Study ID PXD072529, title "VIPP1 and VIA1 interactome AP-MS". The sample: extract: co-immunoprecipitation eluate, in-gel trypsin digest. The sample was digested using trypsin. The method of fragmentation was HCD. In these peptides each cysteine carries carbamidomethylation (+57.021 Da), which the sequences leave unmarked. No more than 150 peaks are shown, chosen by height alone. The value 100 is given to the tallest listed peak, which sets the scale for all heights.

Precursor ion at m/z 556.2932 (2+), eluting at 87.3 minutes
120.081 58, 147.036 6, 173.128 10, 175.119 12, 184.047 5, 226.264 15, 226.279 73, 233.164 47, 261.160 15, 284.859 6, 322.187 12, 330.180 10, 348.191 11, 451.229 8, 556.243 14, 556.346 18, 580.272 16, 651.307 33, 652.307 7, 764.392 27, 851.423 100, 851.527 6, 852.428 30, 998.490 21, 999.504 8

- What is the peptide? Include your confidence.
  LFSLAEEFR (confidence 99%)

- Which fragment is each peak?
  175.119 → y(1)
322.187 → y(2)
451.229 → y(3)
580.272 → y(4)
651.307 → y(5)
764.392 → y(6)
851.423 → y(7)
998.490 → y(8)
261.160 → b(2)
348.191 → b(3)
330.180 → b(3)-18
233.164 → a(2)
120.081 → Imm-F
652.307 → y(5) isotope
852.428 → y(7) isotope

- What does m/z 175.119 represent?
  The peak at m/z 175.119 is y(1): the last residue (R), charge 1+.

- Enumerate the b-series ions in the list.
  b2 and b3.